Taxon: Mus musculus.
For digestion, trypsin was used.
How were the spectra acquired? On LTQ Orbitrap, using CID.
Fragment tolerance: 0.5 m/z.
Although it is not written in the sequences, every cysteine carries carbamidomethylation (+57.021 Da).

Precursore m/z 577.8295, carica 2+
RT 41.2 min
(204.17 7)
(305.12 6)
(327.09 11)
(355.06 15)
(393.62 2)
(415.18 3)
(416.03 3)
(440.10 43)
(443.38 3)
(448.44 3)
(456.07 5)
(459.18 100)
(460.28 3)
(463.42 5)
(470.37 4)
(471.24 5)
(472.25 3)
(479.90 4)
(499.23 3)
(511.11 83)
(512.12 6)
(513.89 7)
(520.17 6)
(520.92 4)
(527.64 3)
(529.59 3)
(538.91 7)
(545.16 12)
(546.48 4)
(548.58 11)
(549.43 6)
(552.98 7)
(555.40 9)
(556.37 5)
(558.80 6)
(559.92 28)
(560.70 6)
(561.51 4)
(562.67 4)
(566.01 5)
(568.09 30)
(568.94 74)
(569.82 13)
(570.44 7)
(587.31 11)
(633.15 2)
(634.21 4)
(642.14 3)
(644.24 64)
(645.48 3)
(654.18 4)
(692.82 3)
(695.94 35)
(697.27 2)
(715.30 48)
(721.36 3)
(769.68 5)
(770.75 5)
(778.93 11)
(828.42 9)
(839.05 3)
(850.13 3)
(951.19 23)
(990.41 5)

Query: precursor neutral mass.
1153.644 Da [(m/z − 1.00728) × 2].

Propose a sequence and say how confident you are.
1. [+43.0058]-AVLIAGQPGTGK - 90%

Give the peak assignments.
y2	204.17
y3	305.12
b3	327.09
b4	440.10
y5	459.18
y5 iso1	460.28
b5	511.11
b5 iso1	512.12
b6	568.09
p-H2O 2+	568.94
y6	587.31
y7	644.24
y8-H2O	697.27
y8	715.30
y9	828.42
b10	951.19
b11-H2O	990.41

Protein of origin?
RuvB-like 2 (Ruvbl2, Q9WTM5), residues 72 to 83.

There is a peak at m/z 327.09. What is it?
At m/z 327.09: b3, corresponding to the first 3 residues (AVL), charge 1+.

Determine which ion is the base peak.
Assignment for m/z 459.18: y5, i.e. the last 5 residues (PGTGK), charge 1+.

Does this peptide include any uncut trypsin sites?
No.